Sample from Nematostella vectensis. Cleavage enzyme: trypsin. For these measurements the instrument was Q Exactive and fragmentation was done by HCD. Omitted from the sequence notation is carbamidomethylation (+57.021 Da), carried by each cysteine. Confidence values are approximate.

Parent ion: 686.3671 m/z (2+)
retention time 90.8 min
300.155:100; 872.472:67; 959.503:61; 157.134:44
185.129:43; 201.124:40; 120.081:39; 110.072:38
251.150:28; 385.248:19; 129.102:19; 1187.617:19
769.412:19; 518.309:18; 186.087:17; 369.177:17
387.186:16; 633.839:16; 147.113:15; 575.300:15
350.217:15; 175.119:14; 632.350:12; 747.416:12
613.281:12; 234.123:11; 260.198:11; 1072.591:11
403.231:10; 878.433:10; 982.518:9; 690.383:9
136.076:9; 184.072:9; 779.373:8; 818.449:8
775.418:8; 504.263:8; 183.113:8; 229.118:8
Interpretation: LADISPSIAEDLK 0.90
Formula: C60H102N14O22
Precursor mass error: -7.0 ppm
Bonds covered: 9 of 12
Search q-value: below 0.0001
Precursor neutral mass: 1370.720 Da
Explained peaks:
- y1-18, 129.10
- y1, 147.11
- a2, 157.13
- internal IS-18, 183.11
- b2, 185.13
- internal IS, 201.12
- internal DI, 229.12
- y2, 260.20
- b3, 300.16
- internal ADIS, 387.19
- y4, 504.26
- y5, 575.30
- internal PSIAED, 613.28
- y7, 775.42
- y8, 872.47
- y9, 959.50
- y10, 1072.59
- y11, 1187.62